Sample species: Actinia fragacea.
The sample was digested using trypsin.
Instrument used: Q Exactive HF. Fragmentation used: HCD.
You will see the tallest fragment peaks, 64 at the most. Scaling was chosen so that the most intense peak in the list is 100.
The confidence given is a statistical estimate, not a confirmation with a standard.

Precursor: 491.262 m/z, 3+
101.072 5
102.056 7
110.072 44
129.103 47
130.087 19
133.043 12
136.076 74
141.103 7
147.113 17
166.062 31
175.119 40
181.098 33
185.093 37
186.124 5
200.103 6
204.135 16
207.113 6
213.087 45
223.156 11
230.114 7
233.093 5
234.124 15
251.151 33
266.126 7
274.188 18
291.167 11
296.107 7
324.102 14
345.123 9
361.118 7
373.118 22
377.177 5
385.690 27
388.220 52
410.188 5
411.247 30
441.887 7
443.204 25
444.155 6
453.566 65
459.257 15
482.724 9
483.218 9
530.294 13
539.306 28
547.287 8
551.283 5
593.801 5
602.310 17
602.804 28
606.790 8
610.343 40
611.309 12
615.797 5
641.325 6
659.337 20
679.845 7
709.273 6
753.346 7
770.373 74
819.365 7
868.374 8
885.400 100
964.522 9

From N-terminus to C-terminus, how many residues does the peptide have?
The peptide has 13 residues.

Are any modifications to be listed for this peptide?
Negative.

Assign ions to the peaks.
mz,ion
147.113,y1+
204.135,y2+
291.167,y3+
551.283,y5+
964.522,y9+
547.287,y10++
679.845,y12++
453.566,y12+++
251.151,b2+
129.103,y1-H2O+
130.087,y1-NH3+
186.124,y2-H2O+
602.310,y11-H2O++
602.804,y11-NH3++
223.156,a2+
101.072,immonium Q
102.056,immonium E
110.072,immonium H
136.076,immonium Y

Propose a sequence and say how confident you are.
IHQETGVRPYSGK
Reliability: 0.99